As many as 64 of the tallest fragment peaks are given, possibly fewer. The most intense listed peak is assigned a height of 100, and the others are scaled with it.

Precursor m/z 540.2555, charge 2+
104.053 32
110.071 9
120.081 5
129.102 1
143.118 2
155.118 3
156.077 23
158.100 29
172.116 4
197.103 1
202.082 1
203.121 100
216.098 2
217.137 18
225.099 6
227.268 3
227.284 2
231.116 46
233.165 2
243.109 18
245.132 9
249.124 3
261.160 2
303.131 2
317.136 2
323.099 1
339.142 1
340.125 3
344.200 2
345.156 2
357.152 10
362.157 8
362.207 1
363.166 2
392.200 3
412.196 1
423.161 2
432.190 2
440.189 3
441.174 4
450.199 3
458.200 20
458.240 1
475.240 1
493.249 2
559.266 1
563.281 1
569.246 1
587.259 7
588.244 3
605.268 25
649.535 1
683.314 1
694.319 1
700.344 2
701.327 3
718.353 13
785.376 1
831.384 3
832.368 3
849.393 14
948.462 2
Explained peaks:
y1: 156.077
y2: 243.109
y3: 357.152
y4: 458.200
y5: 605.268
y6: 718.353
y7: 849.393
y8: 948.462
b2: 231.116
b3: 362.157
b4: 475.240
y2-H2O: 225.099
y3-H2O: 339.142
y3-NH3: 340.125
y4-H2O: 440.189
y4-NH3: 441.174
y5-H2O: 587.259
y5-NH3: 588.244
y6-H2O: 700.344
y6-NH3: 701.327
y7-H2O: 831.384
y7-NH3: 832.368
a2: 203.121
int NS: 202.082
int TN: 216.098
int ML-CO: 217.137
int LF-CO: 233.165
int ML: 245.132
int FT: 249.124
int LF: 261.160
int TNS: 303.131
int VML: 344.200
int FTN-H2O: 345.156
int LFT: 362.207
int FTN: 363.166
int MLF: 392.200
int FTNS: 450.199
int MLFT: 493.249
immonium M: 104.053
immonium H: 110.071
immonium F: 120.081
Proposed sequence: MVMLFTNSH [0.99]
Modified residues: none; Elemental formula: C47H74N12O13S2; Matched intensity: 87%; Specificity: one end was not made by the enzyme; Order not fixed by the main ion series: none

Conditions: Enzyme used for proteolysis: trypsin. Fragmentation by HCD.